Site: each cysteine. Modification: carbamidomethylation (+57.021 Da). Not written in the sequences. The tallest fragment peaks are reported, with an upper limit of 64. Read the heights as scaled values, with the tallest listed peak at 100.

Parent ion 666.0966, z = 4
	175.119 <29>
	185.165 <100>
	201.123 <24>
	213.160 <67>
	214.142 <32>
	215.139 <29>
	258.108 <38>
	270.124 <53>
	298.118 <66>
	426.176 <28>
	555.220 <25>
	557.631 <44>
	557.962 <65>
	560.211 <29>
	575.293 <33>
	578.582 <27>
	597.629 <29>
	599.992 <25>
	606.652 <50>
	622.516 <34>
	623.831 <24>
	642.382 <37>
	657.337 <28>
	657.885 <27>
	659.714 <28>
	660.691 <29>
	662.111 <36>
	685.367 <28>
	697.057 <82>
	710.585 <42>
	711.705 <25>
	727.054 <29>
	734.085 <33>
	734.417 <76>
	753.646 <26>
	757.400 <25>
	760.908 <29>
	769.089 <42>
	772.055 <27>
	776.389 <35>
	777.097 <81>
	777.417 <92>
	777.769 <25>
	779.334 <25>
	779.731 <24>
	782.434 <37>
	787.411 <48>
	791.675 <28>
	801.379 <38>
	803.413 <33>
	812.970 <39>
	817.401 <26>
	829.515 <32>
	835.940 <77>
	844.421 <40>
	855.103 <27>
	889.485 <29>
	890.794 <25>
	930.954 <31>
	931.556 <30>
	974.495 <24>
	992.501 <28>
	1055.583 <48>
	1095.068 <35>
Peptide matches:
* VLMEK(+114.04)EFPGFLENQKDPLAVDK - 0.90
Chemical formula: C120H189N29O37S
Monoisotopic mass: 2660.3520 Da
Share of listed intensity explained: 25%
Bonds covered: 8 of 21
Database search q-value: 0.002
Protein: Protein S100-A10 (S100A10, P60903)
Neutral mass: 2660.357 Da
Matched peaks: a2 = 185.165 | b2 = 213.160 | y15+++ = 557.631 | y15+++ isotope = 557.962 | y16+++ = 606.652 | y6 = 642.382 | y12++ = 685.367 | y7 = 757.400 | y14++ = 787.411 | y15++ = 835.940 | b6 = 844.421 | y18++ = 1095.068

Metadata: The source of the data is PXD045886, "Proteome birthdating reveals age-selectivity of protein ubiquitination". Species: Homo sapiens. Recorded for this sample: treatment: vehicle (DMSO). The sample was digested using trypsin. Fragmentation by HCD; spectra measured on Orbitrap Fusion Lumos.